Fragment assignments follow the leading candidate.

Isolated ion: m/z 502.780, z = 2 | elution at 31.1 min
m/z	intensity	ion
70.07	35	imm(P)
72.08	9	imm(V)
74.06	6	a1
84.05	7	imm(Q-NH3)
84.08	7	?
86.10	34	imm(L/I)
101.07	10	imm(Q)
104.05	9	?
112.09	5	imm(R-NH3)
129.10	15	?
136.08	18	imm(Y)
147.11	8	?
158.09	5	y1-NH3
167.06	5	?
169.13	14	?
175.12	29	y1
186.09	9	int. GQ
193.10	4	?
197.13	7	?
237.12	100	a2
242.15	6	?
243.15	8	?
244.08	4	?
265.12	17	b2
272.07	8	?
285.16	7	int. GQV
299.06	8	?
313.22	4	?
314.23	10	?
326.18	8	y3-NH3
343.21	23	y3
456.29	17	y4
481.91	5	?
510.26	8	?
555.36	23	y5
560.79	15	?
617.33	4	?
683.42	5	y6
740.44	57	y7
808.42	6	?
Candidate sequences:
#1 TYGQVIPAR	confident
Modified residues: none
Calculated monoisotopic mass: 1003.5451 Da
Intensity explained: 73%
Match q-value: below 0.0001
Protein: Succinate semialdehyde dehydrogenase (Pden_4416, A1BAD6)
Order not shown by the fragments: T1-Y2, P7-A8

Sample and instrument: Derived from Paracoccus denitrificans PD1222. Conditions of this sample: strain: PD1222; material: cells; time: mid-exponential phase; extract: SDS lysate, tryptic peptides (SP3). Protein digestion was performed with trypsin. The spectra were recorded on Q Exactive.